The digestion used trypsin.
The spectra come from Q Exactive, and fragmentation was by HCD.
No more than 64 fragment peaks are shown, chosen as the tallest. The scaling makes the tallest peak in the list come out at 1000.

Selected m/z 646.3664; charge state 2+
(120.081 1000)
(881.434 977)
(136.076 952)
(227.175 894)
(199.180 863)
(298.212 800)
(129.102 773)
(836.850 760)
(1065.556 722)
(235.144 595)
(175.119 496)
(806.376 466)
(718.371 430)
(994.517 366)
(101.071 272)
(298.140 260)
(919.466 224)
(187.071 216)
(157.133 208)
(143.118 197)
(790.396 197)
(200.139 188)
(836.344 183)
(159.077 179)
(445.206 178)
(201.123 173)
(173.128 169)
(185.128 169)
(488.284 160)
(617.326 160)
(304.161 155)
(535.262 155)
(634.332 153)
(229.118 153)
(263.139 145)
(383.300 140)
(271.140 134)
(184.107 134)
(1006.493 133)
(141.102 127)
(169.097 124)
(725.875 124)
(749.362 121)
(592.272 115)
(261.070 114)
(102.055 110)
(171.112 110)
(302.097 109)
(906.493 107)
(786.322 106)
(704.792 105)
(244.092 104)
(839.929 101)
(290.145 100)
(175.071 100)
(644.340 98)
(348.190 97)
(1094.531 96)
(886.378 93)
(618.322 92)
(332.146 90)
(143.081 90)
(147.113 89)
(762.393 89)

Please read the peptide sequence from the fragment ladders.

The neutral mass of the precursor (m/z 646.3664, 2+) is 1290.718 Da.

y ladder as read from the C-terminus, with water plus a proton (19.018) as the base:
y1 175.119: +156.101 = R
y2 304.161: +129.042 = E
y4 488.284: +184.123 = a gap that fits A + L/I (order open)
y5 617.326: +129.042 = E
y6 718.371: +101.045 = T
y7 881.434: +163.063 = Y
y8 994.517: +113.083 = L/I
y9 1065.556: +71.039 = A
From the last y ion up to MH+: 226.17 = maybe L/I + L/I

The b series is read from the N-terminus and starts from a proton (1.007):
b2 227.175: +226.168 = maybe L/I + L/I
b3 298.212: +71.037 = A

What the steps support is [gap 226.168]ALYTE[gap 184.123]ER; they leave the rest open. Each L may be isoleucine.

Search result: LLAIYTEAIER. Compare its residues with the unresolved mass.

LL weighs 226.168, for the gap of 226.168.
AI weighs 184.121, for the gap of 184.123.
Calculated mass 1290.718 Da; observed 1290.718 Da.

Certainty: secure, 99%
Ion assignments: 102.06 Imm-E; 136.08 Imm-Y; 157.13 LA-CO internal; 175.12 y_1; 185.13 LA internal; 199.18 a_2; 227.18 b_2; 298.21 b_3; 304.16 y_2; 348.19 AIY internal; 488.28 y_4; 617.33 y_5; 718.37 y_6; 881.43 y_7; 994.52 y_8; 1065.56 y_9